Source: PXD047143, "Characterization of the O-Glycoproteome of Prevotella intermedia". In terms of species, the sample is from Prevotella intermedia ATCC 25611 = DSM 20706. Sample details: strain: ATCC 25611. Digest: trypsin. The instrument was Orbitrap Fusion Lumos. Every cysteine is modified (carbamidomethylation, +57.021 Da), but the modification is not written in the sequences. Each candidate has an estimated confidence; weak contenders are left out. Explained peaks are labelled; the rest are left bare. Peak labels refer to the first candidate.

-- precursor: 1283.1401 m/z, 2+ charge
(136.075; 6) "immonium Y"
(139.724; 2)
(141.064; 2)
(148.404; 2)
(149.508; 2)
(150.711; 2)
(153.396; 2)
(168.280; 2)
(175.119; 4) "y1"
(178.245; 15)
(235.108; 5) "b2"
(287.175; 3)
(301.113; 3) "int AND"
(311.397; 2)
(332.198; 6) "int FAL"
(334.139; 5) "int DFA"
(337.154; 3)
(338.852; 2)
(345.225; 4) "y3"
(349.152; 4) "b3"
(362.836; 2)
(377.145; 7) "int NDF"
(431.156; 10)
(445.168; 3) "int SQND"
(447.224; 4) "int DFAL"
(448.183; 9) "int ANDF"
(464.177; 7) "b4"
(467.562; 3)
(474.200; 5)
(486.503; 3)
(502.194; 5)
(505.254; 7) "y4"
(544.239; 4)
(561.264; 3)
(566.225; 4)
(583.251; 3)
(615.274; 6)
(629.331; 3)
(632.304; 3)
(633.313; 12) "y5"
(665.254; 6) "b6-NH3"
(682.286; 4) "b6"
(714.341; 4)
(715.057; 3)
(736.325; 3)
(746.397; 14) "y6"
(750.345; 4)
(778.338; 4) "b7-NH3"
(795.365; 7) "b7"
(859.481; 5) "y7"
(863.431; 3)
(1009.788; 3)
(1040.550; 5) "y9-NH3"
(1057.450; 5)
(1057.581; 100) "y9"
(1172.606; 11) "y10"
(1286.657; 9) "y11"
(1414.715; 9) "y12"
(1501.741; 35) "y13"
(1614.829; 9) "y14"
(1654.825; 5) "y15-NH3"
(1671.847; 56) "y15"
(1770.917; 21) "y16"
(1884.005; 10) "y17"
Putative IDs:
- YANDFALVGLSQNDPTLLQCGIR [99%]
PTMs: only the fixed ones; Molecular formula: C112H177N31O36S; Error: -1.4 ppm; Intensity explained: 77%; Cleavages seen: 18 of 22; Observed mass: 2564.266 Da; Stretches of unproven order: Y1-A2, F5-A6, P15-T16, G21-I22